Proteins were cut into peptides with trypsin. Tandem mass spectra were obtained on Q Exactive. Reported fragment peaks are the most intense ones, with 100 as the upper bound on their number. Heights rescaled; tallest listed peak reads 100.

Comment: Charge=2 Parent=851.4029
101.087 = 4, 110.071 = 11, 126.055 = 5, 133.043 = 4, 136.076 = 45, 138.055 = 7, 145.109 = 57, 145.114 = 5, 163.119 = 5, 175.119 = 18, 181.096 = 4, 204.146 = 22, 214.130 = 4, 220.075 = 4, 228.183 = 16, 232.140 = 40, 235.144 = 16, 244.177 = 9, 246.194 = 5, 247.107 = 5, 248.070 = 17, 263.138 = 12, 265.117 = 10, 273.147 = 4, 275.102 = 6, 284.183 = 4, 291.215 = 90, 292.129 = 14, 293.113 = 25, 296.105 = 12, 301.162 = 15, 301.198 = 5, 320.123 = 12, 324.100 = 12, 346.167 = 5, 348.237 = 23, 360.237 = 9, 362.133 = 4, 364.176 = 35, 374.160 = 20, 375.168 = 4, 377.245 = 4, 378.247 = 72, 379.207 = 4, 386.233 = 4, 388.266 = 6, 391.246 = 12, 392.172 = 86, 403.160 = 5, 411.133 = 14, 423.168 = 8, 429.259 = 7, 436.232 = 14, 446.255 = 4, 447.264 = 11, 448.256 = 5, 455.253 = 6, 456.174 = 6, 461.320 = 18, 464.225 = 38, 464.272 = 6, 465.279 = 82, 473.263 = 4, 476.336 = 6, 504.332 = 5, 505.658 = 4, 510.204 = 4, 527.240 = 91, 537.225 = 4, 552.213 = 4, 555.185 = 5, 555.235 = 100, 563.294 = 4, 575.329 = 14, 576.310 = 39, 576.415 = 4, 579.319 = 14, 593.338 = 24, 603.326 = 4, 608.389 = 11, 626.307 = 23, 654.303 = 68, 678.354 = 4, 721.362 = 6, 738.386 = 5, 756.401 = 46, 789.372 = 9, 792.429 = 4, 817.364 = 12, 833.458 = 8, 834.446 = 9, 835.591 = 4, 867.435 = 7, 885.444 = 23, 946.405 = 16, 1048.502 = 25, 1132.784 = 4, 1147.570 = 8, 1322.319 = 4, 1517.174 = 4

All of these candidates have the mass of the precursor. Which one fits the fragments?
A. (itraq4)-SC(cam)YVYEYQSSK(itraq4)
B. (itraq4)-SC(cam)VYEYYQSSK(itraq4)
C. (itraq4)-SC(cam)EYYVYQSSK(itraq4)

Select A ((itraq4)-SC(cam)YVYEYQSSK(itraq4)).

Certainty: 0.99
Fragment annotation: [(555.235, "b3"), (527.240, "a3"), (291.215, "y1"), (392.172, "b2"), (465.279, "y3"), (378.247, "y2"), (654.303, "b4"), (145.109, "intact tag"), (756.401, "y5"), (136.076, "Y immonium"), (232.140, "b1"), (576.310, "y4-NH3"), (364.176, "a2"), (293.113, "internal YE"), (1048.502, "y7"), (593.338, "y4"), (626.307, "a4"), (885.444, "y6"), (204.146, "a1"), (374.160, "b2-H2O"), (946.405, "b6"), (235.144, "internal YV-CO"), (575.329, "y4-H2O"), (292.129, "internal YQ"), (817.364, "b5"), (263.138, "internal YV"), (296.105, "internal C(cam)Y-CO"), (324.100, "internal C(cam)Y"), (447.264, "y3-H2O"), (265.117, "internal YE-CO"), (360.237, "y2-H2O"), (789.372, "a5"), (423.168, "internal C(cam)YV"), (1147.570, "y8"), (867.435, "y6-H2O"), (456.174, "internal YEY"), (275.102, "internal YE-H2O"), (448.256, "y3-NH3"), (738.386, "y5-H2O"), (133.043, "C(cam) immonium"), (537.225, "b3-H2O")]